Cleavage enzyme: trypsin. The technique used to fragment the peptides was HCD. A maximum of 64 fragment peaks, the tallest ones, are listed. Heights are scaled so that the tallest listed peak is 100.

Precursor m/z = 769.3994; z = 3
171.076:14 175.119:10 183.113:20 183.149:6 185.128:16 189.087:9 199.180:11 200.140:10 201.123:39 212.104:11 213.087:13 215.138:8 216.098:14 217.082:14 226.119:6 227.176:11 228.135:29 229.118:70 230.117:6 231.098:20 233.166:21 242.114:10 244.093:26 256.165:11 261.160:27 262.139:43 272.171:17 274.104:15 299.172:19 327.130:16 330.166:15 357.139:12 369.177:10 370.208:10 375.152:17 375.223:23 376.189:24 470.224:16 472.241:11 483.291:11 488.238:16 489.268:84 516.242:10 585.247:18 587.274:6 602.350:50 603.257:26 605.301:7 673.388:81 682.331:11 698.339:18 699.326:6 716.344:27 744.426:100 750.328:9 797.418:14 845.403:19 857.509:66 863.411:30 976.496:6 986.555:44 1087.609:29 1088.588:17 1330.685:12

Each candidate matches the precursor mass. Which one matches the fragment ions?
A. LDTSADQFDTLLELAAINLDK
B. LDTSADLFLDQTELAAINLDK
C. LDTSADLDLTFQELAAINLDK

Candidate B. Count the b and y ions that match: 12 for A, 17 for B and 13 for C.

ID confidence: 99%
Assigned peaks: 171.076 (TS-H2O internal), 185.128 (LA internal), 189.087 (TS internal), 200.140 (IN-CO internal), 201.123 (a(2)), 213.087 (TE-H2O internal), 216.098 (DQ-CO internal), 217.082 (DT internal), 228.135 (IN internal), 229.118 (b(2)), 231.098 (TE internal), 233.166 (LF-CO internal), 244.093 (DQ internal), 256.165 (LAA internal), 261.160 (LF internal), 262.139 (y(2)), 274.104 (SAD internal), 299.172 (AIN internal), 330.166 (b(3)), 370.208 (AAIN internal), 375.152 (DTSA internal), 375.223 (y(3)), 376.189 (DLF internal), 470.224 (b(5)-H2O), 472.241 (y(4)-NH3), 488.238 (b(5)), 489.268 (y(4)), 585.247 (b(6)-H2O), 602.350 (y(5)), 603.257 (b(6)), 673.388 (y(6)), 698.339 (b(7)-H2O), 716.344 (b(7)), 744.426 (y(7)), 845.403 (b(8)-H2O), 857.509 (y(8)), 863.411 (b(8)), 976.496 (b(9)), 986.555 (y(9)), 1087.609 (y(10)), 1330.685 (y(12))